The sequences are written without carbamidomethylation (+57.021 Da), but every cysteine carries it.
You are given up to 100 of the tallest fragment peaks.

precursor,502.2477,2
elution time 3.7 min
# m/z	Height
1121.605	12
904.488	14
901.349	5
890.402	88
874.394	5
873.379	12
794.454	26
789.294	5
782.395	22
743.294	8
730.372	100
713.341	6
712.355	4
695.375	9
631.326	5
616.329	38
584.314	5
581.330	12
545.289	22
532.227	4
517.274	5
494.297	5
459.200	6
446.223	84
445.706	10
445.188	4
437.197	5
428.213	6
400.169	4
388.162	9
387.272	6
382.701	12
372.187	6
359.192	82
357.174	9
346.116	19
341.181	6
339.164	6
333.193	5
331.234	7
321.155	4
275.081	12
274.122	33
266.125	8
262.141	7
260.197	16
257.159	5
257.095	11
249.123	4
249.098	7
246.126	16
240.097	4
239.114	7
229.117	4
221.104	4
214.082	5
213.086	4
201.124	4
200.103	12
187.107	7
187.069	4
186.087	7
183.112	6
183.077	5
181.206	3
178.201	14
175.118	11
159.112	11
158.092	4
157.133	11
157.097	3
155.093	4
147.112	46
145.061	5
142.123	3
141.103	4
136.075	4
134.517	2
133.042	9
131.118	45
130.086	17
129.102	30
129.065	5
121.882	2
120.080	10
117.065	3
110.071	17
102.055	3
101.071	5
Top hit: ICNAVSPDK
Probability correct: 99%
Modifications: only the fixed ones | Chemical formula: C41H70N12O15S | Theoretical neutral mass: 1002.4804 Da | Precursor error: +0.4 ppm | Explained intensity: 61% | Cleavages seen: 8 of 8
Ions assigned: 730.372 y7+, 890.402 y8+, 446.223 y4+, 359.192 y3+, 147.112 y1+, 616.329 y6+, 274.122 b2+, 129.102 y1-H2O+, 545.289 y5+, 346.116 CNA internal, 130.086 y1-NH3+, 246.126 a2+, 873.379 y8-NH3+, 275.081 CN internal, 159.112 VS-CO internal, 445.706 y8++, 133.042 imm C(cam), 357.174 y7-NH3++, 388.162 b3+, 262.141 y2+, 186.087 NA internal, 187.107 VS internal, 428.213 y4-H2O+, 713.341 y7-NH3+, 459.200 b4+, 341.181 y3-H2O+, 372.187 NAVS internal, 213.086 PD internal, 158.092 NA-CO internal, 445.188 CNAV internal, 712.355 y7-H2O+

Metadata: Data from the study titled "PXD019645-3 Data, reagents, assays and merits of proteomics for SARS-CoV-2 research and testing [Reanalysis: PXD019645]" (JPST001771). Experimental condition: material: cells. The proteins underwent trypsin digestion. Acquired on Orbitrap Fusion Lumos.